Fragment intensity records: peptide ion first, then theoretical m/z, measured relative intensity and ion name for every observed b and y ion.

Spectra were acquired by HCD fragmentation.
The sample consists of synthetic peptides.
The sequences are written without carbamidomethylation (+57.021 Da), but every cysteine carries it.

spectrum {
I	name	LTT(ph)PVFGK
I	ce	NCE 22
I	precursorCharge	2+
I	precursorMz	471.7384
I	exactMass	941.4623
mz:147.113 | y:8 | label:y1
mz:204.134 | y:15 | label:y2
mz:215.139 | y:52 | label:b2
mz:274.166 | y:3 | label:y5++
mz:351.203 | y:21 | label:y3
mz:396.153 | y:48 | label:b3
mz:415.196 | y:33 | label:y7++
mz:450.271 | y:5 | label:y4
mz:547.324 | y:100 | label:y5
mz:592.274 | y:7 | label:b5
mz:728.338 | y:55 | label:y6
mz:829.386 | y:59 | label:y7
}

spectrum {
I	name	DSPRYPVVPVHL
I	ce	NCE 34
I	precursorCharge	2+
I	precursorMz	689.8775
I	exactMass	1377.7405
mz:132.102 | y:1 | label:y1
mz:269.161 | y:100 | label:y2
mz:358.672 | y:3 | label:b6++
mz:368.229 | y:3 | label:y3
mz:408.206 | y:3 | label:b7++
mz:456.220 | y:5 | label:b4
mz:457.740 | y:5 | label:b8++
mz:465.282 | y:21 | label:y4
mz:506.267 | y:6 | label:b9++
mz:564.350 | y:2 | label:y5
mz:619.283 | y:4 | label:b5
mz:624.330 | y:5 | label:b11++
mz:632.364 | y:4 | label:y11++
mz:760.472 | y:2 | label:y7
mz:815.405 | y:13 | label:b7
mz:914.473 | y:40 | label:b8
mz:1011.526 | y:2 | label:b9
mz:1110.594 | y:34 | label:b10
}

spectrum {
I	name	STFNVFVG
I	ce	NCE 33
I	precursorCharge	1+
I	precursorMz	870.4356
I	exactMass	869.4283
mz:175.108 | y:5 | label:y2
mz:189.087 | y:24 | label:b2
mz:322.176 | y:6 | label:y3
mz:336.155 | y:17 | label:b3
mz:450.198 | y:87 | label:b4
mz:549.267 | y:100 | label:b5
mz:696.335 | y:21 | label:b6
mz:795.404 | y:5 | label:b7
}